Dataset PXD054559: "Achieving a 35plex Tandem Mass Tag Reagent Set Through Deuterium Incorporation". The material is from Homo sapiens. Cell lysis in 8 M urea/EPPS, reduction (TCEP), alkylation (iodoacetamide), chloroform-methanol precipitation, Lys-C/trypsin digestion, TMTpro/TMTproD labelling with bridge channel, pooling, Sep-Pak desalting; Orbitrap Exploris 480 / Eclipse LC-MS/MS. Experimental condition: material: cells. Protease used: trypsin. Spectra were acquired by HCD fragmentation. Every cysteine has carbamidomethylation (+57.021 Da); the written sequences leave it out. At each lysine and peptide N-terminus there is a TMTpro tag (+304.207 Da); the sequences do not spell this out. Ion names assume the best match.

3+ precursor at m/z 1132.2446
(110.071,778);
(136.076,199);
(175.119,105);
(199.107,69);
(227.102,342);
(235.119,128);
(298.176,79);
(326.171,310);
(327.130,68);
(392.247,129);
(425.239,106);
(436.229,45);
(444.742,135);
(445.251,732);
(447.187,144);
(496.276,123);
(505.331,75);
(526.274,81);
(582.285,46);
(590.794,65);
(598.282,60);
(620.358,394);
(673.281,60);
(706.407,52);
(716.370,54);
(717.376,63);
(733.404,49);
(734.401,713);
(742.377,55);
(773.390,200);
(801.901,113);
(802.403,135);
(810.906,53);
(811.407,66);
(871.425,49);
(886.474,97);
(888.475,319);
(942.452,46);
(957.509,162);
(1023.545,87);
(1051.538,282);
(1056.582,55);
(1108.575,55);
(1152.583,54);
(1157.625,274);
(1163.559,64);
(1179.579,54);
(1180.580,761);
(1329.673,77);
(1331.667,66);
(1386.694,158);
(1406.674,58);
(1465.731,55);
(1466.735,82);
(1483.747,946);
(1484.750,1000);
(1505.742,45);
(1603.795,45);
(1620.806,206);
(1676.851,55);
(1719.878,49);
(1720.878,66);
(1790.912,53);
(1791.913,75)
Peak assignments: [(175.119, "y1 +R"), (445.251, "y4 +GNV"), (716.370, "y7 +GVD"), (773.390, "y8 +G"), (886.474, "y9 +I"), (957.509, "y10 +A"), (1056.582, "y11 +V"), (1157.625, "y12 +T"), (1329.673, "y14 +GD"), (1386.694, "y15 +G"), (1483.747, "y16 +P"), (742.377, "y16^2+"), (1620.806, "y17 +H"), (810.906, "y17^2+"), (1719.878, "y18 +V"), (1790.912, "y19 +A"), (392.247, "b1 +S"), (505.331, "b2 +I"), (620.358, "b3 +D"), (734.401, "b4 +N"), (888.475, "b6 +PG"), (1051.538, "b7 +Y"), (1180.580, "b8 +E"), (1406.674, "b10 +PE"), (1505.742, "b11 +V"), (1465.731, "y16-H2O"), (1466.735, "y16-NH3"), (1603.795, "y17-NH3"), (801.901, "y17-H2O^2+"), (717.376, "b4-NH3"), (1163.559, "b8-NH3"), (1331.667, "b24-NH3^2+"), (706.407, "a4"), (1023.545, "a7"), (1152.583, "a8"), (199.107, "internal-EP-CO"), (227.102, "internal-EP"), (235.119, "internal-HP"), (326.171, "internal-PEV"), (327.130, "internal-DNP"), (425.239, "internal-PEVV"), (447.187, "internal-PGYE"), (496.276, "internal-PEVVA"), (673.281, "internal-PGYEPE"), (110.071, "immonium H"), (136.076, "immonium Y"), (802.403, "y17-H2O^2+ isotope"), (811.407, "y17^2+ isotope"), (1484.750, "y16 isotope"), (1720.878, "y18 isotope"), (1791.913, "y19 isotope")]
Ranking:
1) SIDNPGYEPEVVAVHPGGDTVAIGGVDGNVR [very strong, 99%]
Formula: C141[13C]7H233N39[15N]2O50
Error: -0.2 ppm
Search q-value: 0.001
Species: Homo sapiens
Order not fixed by the main ion series: P5-G6, P9-E10, G18-D19, G25-D27, G28-V30